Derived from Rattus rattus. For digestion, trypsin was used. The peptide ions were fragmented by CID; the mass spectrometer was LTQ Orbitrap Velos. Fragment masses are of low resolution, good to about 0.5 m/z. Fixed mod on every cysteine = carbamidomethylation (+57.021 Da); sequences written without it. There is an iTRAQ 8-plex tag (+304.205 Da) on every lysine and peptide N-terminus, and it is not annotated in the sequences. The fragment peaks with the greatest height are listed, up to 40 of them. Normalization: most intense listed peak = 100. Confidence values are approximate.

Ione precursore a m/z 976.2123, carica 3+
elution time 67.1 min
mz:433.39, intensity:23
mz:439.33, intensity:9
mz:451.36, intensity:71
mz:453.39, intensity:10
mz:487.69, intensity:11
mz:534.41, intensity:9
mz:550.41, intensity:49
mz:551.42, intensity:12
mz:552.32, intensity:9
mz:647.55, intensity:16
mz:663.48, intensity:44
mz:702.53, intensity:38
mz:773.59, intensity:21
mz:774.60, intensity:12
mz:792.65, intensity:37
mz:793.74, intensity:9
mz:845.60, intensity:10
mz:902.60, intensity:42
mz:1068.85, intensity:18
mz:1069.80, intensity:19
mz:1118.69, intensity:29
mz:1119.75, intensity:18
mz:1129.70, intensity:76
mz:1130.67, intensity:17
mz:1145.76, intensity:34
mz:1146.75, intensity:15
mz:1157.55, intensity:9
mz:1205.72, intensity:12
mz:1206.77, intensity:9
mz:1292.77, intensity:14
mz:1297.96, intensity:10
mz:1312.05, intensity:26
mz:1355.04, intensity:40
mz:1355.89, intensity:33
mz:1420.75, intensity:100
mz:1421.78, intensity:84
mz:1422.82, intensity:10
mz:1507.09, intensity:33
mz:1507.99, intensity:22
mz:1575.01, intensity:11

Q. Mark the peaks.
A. 1420.75: b12, 1421.78: b12 iso1, 451.36: y1, 550.41: y2, 663.48: y3, 902.60: b6, 702.53: b4, 792.65: y4, 1507.09: y10, 1118.69: b8, 433.39: b1, 1507.99: y10 iso1, 773.59: b5, 1068.85: y6 or y17-H2O²⁺, 1119.75: b8 iso1, 1292.77: b10, 551.42: y2 iso1, 1205.72: b9, 793.74: y4 iso1, 1206.77: b9 iso1

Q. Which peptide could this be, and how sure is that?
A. QLGVAESESSGAPIDLLYELVK
Confidence in the match: near certain, 99%